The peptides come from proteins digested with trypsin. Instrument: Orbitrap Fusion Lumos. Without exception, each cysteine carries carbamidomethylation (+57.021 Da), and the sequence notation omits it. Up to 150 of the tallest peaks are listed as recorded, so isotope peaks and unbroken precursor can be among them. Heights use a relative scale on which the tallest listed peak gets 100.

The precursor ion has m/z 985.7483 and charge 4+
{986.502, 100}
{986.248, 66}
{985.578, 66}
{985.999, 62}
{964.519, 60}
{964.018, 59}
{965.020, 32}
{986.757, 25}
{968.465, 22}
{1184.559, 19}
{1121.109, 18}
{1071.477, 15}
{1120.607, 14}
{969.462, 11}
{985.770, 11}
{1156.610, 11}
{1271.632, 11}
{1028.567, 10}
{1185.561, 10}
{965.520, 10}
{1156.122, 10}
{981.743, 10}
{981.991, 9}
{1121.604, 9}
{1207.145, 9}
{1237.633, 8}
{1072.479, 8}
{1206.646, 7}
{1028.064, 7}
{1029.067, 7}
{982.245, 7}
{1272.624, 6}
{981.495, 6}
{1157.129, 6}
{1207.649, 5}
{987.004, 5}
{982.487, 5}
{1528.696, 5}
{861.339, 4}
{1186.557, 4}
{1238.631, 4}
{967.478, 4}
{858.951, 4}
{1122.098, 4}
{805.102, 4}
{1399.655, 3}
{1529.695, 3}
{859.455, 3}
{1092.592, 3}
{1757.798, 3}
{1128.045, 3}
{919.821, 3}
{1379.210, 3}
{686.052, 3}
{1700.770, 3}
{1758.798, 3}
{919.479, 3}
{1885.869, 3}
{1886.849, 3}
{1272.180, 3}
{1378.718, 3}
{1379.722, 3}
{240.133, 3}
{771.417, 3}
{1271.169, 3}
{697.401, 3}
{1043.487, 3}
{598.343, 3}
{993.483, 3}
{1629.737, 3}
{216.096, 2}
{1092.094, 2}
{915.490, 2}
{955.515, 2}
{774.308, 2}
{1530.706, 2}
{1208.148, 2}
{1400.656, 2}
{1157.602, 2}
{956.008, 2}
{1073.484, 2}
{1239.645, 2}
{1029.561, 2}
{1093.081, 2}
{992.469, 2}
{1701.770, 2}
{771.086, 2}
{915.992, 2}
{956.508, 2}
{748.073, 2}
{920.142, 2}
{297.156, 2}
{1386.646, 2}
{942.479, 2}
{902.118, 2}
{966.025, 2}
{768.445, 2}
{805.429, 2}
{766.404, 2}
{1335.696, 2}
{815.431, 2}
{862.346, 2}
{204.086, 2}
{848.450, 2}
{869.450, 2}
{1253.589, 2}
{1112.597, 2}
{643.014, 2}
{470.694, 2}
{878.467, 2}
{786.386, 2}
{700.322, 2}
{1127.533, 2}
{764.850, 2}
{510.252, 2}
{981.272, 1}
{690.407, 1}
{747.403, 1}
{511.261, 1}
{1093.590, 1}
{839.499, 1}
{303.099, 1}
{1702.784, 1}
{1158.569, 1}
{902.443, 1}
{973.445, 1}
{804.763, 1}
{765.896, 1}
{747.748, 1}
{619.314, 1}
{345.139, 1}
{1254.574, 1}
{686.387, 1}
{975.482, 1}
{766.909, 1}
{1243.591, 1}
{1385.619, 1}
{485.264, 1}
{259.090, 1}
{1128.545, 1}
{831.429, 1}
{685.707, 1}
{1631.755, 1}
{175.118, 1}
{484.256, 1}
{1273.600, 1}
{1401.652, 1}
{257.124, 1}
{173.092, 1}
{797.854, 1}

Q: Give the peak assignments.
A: y1 (175.12) | y9 (942.48) | y12 (1237.63) | y12(2+) (619.31) | y14(2+) (765.90) | y15(2+) (815.43) | y16(2+) (858.95) | y17(2+) (915.49) | y18(2+) (964.02) | y18(3+) (643.01) | y19(2+) (1028.06) | y19(3+) (685.71) | y20(2+) (1092.09) | y21(2+) (1120.61) | y21(3+) (747.40) | y22(2+) (1156.12) | y22(3+) (771.09) | y23(2+) (1206.65) | y23(3+) (804.76) | y24(2+) (1271.17) | y26(2+) (1378.72) | y26(3+) (919.48) | b2 (303.10) | b6 (774.31) | b7 (861.34) | b9 (1071.48) | b10 (1184.56) | b12 (1399.66) | b12(2+) (700.32) | b13 (1528.70) | b13(2+) (764.85) | b14 (1629.74) | b15 (1700.77) | b16 (1757.80) | b17 (1885.87) | b8-18(2+) (470.69) | b11-18 (1253.59) | b11-17 (1254.57) | a9 (1043.49) | p-17(4+) (981.50) | int(TA) (173.09) | int(SQ) (216.10) | int(AGQ) (257.12) | int(EE) (259.09) | int(SQE) (345.14) | int(PLSVHR) (690.41) | y14(2+) isotope (766.40) | y14(2+) 2nd isotope (766.91) | y22(3+) isotope (771.42) | y23(3+) isotope (805.10) | y23(3+) 2nd isotope (805.43) | y16(2+) isotope (859.46) | b7 isotope (862.35) | y17(2+) isotope (915.99) | y26(3+) isotope (919.82) | y18(2+) isotope (964.52) | y18(2+) 2nd isotope (965.02) | y18(2+) 3rd isotope (965.52) | p-17(4+) isotope (981.74) | p-17(4+) 2nd isotope (981.99) | p-17(4+) 3rd isotope (982.25) | y19(2+) isotope (1028.57) | y19(2+) 2nd isotope (1029.07) | y19(2+) 3rd isotope (1029.56) | b9 isotope (1072.48) | b9 2nd isotope (1073.48) | y20(2+) isotope (1092.59) | y21(2+) isotope (1121.11) | y21(2+) 2nd isotope (1121.60) | y21(2+) 3rd isotope (1122.10) | b10 isotope (1185.56) | b10 2nd isotope (1186.56) | y23(2+) isotope (1207.15) | y23(2+) 2nd isotope (1207.65) | y23(2+) 3rd isotope (1208.15) | y12 isotope (1238.63) | y12 2nd isotope (1239.65) | y26(2+) isotope (1379.21) | y26(2+) 2nd isotope (1379.72) | b12 isotope (1400.66) | b12 2nd isotope (1401.65) | b13 isotope (1529.70) | b13 2nd isotope (1530.71) | b15 isotope (1701.77) | b15 2nd isotope (1702.78) | b16 isotope (1758.80)

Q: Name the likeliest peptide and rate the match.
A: [Acetyl]-MEEGERSPLLSQETAGQKPLSVHRPPTSGCLGPVPR - 99%

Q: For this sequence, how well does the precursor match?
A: With a calculated m/z of 985.7506, the error comes to -2.3 ppm.

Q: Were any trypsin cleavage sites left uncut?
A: missed=1; after R6.

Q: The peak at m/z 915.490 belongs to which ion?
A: The signal at m/z 915.490 corresponds to y17(2+), namely the last 17 residues (LSVHRPPTSGCLGPVPR), charge 2+.